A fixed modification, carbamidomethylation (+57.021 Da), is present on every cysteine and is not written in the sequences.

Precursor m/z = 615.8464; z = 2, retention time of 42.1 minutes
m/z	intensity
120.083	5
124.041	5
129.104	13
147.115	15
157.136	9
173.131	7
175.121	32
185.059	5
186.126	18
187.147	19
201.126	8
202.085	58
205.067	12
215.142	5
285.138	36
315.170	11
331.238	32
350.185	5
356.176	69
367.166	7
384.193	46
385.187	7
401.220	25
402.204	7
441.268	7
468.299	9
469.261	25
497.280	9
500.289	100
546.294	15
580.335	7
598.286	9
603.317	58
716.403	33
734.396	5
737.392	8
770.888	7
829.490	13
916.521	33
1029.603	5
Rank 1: SNISLIGPTGSGK
Reliability: near certain
Mods: none; Calculated monoisotopic mass: 1229.6616 Da; Bond coverage: 7 of 12; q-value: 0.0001; Measured neutral mass: 1229.678 Da
Peak assignments: 147.115: y1; 546.294: y6; 603.317: y7; 716.403: y8; 829.490: y9; 916.521: y10; 1029.603: y11; 202.085: b2; 315.170: b3; 402.204: b4; 129.104: y1-H2O; 186.126: y2-H2O; 185.059: b2-NH3; 384.193: b4-H2O; 497.280: b5-H2O

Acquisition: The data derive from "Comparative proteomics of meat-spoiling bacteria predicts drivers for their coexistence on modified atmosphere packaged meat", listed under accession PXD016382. The protein sample was treated with trypsin for digestion. The instrument in this experiment was Q Exactive HF-X; ions were fragmented by HCD.